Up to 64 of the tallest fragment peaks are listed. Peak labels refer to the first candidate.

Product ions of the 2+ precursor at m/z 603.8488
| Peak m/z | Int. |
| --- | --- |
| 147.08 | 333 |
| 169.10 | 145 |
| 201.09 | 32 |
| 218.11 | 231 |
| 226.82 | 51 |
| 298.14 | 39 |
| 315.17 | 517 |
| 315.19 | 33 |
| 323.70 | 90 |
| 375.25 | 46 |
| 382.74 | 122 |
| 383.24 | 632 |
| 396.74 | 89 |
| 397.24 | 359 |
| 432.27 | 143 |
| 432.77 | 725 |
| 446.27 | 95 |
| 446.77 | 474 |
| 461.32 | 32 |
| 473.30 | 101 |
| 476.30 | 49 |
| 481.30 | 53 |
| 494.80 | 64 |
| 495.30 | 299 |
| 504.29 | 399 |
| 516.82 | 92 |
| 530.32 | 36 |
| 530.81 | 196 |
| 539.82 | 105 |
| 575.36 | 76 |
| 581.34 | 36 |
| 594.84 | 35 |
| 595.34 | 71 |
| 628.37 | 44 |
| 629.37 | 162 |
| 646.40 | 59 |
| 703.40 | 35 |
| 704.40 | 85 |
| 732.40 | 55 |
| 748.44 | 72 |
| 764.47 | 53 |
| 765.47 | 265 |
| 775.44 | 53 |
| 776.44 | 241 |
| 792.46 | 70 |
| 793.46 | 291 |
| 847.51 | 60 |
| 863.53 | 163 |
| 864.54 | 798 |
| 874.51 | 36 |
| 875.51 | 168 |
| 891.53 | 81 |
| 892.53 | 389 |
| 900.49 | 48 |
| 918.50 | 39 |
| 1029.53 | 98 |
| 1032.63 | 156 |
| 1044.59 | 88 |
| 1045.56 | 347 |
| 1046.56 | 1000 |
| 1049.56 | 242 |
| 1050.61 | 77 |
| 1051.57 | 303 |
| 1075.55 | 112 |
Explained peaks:
  147.08 y1 +Q
  218.11 y2 +A
  315.17 y3 +P
  461.32 b1 +(+304.21)-R
  646.40 b3 +AN
  793.46 b4 +F
  397.24 b4++
  892.53 b5 +V
  446.77 b5++
  495.30 b6++ +P
  530.81 b7++ +A
  201.09 y2-NH3
  298.14 y3-NH3
  629.37 b3-NH3
  776.44 b4-NH3
  875.51 b5-NH3
  765.47 a4
  864.54 a5
  595.34 p-NH3++
Best candidate: (+304.21)-RANFVPAQ
Conf.: very strong, 99%
Mods: a TMTpro tag on the N-terminus
Molecular formula: C48[13C]7H88N14[15N]2O14
Precursor error: -0.9 ppm
Explained intensity: 43%
Cleavages seen: 6 of 7
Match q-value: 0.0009
Protein's organism: Bdellovibrio bacteriovorus
Residues the ladder does not order: A2-N3

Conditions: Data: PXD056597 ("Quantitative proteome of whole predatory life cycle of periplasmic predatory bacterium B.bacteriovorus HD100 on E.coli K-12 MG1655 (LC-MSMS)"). In terms of species, the sample is from Bdellovibrio bacteriovorus HD100. The sample: strain: HD100 and K-12 MG1655; material: cell pellet; genotype: wild type; medium: Ca/HEPES buffer. Proteolysis: trypsin. Source instrument: Orbitrap Fusion Lumos.